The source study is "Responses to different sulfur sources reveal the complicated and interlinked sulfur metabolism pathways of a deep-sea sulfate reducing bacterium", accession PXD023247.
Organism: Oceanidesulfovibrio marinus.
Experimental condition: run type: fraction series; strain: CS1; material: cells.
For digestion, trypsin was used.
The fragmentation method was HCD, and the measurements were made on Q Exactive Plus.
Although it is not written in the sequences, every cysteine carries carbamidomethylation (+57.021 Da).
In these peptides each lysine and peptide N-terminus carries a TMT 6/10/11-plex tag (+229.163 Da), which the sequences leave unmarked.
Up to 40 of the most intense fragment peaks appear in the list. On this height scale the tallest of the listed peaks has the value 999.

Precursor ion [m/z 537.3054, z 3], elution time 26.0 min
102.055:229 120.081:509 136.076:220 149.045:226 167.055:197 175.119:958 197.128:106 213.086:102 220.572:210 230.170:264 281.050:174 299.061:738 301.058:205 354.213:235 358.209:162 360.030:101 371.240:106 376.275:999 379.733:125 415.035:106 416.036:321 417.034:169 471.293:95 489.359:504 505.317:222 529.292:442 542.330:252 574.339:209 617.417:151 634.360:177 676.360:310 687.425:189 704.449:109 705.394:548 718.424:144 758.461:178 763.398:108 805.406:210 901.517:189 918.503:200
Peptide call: GNAGFETSQIK, high, 99%
Modifications: only the fixed ones
Molecular formula: C65[13C]8H118N16[15N]2O22
Theoretical neutral mass: 1608.8877 Da
Mass error: +4.1 ppm
Intensity explained: 37%
Protein: Tripartite tricarboxylate transporter substrate binding protein (DQK91_02530, A0A6P1ZLY3)
Residues: 105-115
Species: Oceanidesulfovibrio marinus
Measured neutral mass: 1608.894 Da
Stretches of unproven order: G1-G4
Explained peaks: 102.055 immonium E, 120.081 immonium F, 230.170 whole tag, 376.275 y1, 489.359 y2, 529.292 b4, 617.417 y3, 676.360 b5, 687.425 y4-NH3, 704.449 y4, 805.406 b6